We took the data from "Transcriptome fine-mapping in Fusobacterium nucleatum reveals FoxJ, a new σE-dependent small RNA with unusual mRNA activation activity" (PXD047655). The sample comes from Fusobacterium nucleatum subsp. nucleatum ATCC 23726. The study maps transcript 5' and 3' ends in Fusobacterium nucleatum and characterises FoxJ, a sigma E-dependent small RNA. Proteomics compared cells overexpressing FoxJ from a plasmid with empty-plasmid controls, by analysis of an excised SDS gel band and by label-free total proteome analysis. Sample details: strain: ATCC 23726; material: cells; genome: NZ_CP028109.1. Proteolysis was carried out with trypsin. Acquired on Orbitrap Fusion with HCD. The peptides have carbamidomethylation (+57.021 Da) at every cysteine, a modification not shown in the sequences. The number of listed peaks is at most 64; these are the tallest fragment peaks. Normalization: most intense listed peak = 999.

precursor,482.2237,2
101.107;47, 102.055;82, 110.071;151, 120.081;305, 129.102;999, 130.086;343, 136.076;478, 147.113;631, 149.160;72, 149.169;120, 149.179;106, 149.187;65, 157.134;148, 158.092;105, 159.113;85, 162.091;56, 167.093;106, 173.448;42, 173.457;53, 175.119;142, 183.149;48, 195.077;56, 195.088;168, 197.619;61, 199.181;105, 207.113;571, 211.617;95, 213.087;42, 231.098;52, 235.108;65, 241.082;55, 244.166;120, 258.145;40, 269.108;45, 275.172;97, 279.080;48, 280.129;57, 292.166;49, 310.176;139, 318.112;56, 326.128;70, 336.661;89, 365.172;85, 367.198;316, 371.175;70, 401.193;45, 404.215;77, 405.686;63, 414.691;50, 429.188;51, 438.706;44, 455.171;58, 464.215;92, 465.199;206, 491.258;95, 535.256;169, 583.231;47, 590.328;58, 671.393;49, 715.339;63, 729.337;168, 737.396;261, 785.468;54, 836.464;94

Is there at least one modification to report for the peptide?
Modifications to report: none.

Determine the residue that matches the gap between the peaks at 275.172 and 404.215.
The match is glutamate (E): gap 129.043, residue mass 129.043.

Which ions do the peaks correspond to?
- y1, 147.113
- y3, 275.172
- y4, 404.215
- y5, 535.256
- y6++, 336.661
- y7, 729.337
- y7++, 365.172
- y8++, 438.706
- b2, 235.108
- b4, 429.188
- y1-H2O, 129.102
- y1-NH3, 130.086
- y3-NH3, 258.145
- a2, 207.113
- a4, 401.193
- internal MEG, 318.112
- internal GHM, 326.128
- internal GHME, 455.171
- Imm-K, 101.107
- Imm-E, 102.055
- Imm-H, 110.071
- Imm-F, 120.081

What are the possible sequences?
SFGHMEGAK
Chance of being right: 0.99